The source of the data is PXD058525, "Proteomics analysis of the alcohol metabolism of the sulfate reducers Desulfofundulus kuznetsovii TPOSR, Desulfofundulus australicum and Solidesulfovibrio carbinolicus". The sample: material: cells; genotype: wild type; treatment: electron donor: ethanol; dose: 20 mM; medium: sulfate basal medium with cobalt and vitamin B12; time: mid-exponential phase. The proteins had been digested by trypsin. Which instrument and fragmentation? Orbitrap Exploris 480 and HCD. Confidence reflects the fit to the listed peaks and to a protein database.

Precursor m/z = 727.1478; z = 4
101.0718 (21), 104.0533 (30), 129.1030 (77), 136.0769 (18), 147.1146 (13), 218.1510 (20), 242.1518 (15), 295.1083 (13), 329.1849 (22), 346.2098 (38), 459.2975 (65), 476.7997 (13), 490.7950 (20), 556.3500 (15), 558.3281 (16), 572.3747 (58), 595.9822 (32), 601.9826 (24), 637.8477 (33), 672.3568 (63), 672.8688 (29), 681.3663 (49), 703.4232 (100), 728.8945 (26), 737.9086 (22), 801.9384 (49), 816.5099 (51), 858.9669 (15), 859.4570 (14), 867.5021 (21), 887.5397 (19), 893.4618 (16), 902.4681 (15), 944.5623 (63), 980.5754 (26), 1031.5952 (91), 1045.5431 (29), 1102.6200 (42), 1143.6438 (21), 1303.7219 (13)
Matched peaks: {"101.0718": "imm Q", "104.0533": "imm M", "129.1030": "y1-H2O", "136.0769": "imm Y", "147.1146": "y1", "218.1510": "y2", "242.1518": "internal LQ", "329.1849": "y3-NH3", "346.2098": "y3", "459.2975": "y4", "490.7950": "b9²⁺", "556.3500": "b5", "572.3747": "y5", "601.9826": "b16³⁺", "637.8477": "b11²⁺", "672.3568": "b12-H2O²⁺", "681.3663": "b12²⁺", "703.4232": "y6", "728.8945": "b13-H2O²⁺", "737.9086": "b13²⁺", "801.9384": "b14²⁺", "816.5099": "y7", "858.9669": "b15²⁺", "867.5021": "b8", "887.5397": "y8", "893.4618": "b16-H2O²⁺", "902.4681": "b16²⁺", "944.5623": "y9", "980.5754": "b9", "1031.5952": "y10", "1045.5431": "b20²⁺", "1102.6200": "y11", "1143.6438": "b10", "1303.7219": "y13"}
Suggested sequence: IKDAKPDVLYMSLQNSASGALMLIQAK (confident, 99%)
Molecular formula: C128H217N33O39S2 | Calculated monoisotopic mass: 2904.5453 Da | Intensity explained: 91% | Bond coverage: 20 of 26 | Measured neutral mass: 2904.562 Da